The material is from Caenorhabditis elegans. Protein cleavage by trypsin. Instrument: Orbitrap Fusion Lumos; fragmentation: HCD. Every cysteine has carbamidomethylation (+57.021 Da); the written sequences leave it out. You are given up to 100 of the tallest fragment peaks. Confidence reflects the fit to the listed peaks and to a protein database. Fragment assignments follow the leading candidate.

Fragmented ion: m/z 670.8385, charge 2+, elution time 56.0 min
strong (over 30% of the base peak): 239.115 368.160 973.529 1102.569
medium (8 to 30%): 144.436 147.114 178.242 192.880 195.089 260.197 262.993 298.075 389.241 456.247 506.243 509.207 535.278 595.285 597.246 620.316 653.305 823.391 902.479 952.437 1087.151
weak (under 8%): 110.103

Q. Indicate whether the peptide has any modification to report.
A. None.

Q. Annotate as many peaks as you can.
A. 147.114: y1 +K; 260.197: y2 +I; 389.241: y3 +E; 902.479: y8; 973.529: y9 +A; 1102.569: y10 +E; 620.316: y11^2 +H; 239.115: b2 +TH; 368.160: b3 +E; 595.285: b6 +AGV; 823.391: b8 +VE; 952.437: b9 +E

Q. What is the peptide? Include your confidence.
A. THEAGVVEEEIK [confident]

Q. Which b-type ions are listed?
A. b2, b3, b6, b8 and b9.

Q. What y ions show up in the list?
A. y1, y2, y3, y8, y9, y10 and y11.